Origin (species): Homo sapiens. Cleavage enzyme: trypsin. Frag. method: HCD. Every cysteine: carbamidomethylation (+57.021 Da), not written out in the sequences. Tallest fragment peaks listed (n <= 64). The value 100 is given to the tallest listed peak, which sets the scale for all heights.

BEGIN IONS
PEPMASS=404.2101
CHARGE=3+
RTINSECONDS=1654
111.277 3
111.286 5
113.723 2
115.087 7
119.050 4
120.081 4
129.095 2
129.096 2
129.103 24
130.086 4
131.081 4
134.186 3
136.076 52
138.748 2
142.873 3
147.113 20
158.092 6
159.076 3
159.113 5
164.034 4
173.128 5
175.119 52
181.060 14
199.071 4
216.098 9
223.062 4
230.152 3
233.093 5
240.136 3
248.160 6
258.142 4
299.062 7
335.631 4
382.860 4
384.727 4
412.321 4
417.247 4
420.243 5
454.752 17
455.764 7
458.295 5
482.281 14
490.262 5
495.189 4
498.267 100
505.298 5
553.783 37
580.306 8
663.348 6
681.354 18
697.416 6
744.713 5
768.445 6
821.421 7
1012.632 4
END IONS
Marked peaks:
175.119: y1 +R
417.247: y3 +LE
580.306: y4 +Y
681.354: y5 +T
454.752: y7 2+ +AR
498.267: y8 2+ +S
216.098: b2 +SQ
158.092: y1-NH3
663.348: y5-H2O
553.783: y9-NH3 2+
199.071: b2-NH3
131.081: internal SA-CO
159.076: internal SA
136.076: imm. Y
Candidate sequences:
1. SQSARTYLER (99%)
Modifications: none | Calculated mass: 1209.6102 Da | Error: -1.4 ppm | Bond coverage: 6 of 9 | From protein: Proteasome subunit alpha type-1 (PSMA1, P25786) | Observed mass: 1209.608 Da